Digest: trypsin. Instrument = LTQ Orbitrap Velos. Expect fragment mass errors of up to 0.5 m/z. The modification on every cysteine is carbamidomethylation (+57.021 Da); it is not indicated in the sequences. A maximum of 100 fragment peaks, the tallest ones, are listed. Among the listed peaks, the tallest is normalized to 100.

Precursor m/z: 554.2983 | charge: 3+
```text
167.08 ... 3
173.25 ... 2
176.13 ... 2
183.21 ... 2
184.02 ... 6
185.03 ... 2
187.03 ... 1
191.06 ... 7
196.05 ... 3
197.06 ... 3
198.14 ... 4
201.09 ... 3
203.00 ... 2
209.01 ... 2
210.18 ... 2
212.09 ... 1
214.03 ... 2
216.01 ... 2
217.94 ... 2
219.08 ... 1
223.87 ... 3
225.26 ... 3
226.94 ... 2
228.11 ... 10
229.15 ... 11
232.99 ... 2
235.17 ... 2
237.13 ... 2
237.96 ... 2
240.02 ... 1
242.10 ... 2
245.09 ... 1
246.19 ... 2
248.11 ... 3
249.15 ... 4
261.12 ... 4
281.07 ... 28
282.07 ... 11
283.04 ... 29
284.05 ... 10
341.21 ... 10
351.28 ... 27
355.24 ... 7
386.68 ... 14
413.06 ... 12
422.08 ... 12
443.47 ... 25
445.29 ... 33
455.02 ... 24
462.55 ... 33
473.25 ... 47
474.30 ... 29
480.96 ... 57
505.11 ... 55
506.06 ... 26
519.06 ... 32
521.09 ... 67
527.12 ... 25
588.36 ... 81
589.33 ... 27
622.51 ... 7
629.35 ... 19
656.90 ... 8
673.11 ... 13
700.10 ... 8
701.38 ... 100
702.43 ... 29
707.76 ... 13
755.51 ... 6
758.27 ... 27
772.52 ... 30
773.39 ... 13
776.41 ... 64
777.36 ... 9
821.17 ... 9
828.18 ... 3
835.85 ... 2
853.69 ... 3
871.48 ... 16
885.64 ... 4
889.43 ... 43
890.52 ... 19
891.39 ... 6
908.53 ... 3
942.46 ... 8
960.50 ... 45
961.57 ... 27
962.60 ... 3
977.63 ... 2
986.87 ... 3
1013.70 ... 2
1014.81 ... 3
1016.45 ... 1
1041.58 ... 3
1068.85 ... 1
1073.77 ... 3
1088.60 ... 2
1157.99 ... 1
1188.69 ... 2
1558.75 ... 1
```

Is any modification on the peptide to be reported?
Negative.

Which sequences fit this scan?
LGTDELFLAIDPQTK, 99%

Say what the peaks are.
248.11: y2, 351.28: y6++, 386.68: y7++, 443.47: y8++, 445.29: b8++, 473.25: y4, 480.96: b9++, 588.36: y5, 589.33: y5 13C, 629.35: b6, 701.38: y6, 702.43: y6 13C, 707.76: b13++, 758.27: b14++ or b7-H2O, 772.52: y7, 773.39: y7 13C, 776.41: b7, 777.36: b7 13C, 871.48: b8-H2O, 885.64: y8, 889.43: b8, 890.52: b8 13C, 942.46: b9-H2O, 960.50: b9, 961.57: b9 13C, 1188.69: b11

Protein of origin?
Translation initiation factor eIF2B subunit epsilon (POPTR_005G045200, A0A2K2ABJ9, Populus trichocarpa), residues 178 to 192 (not unique: other genes encoding it, 1).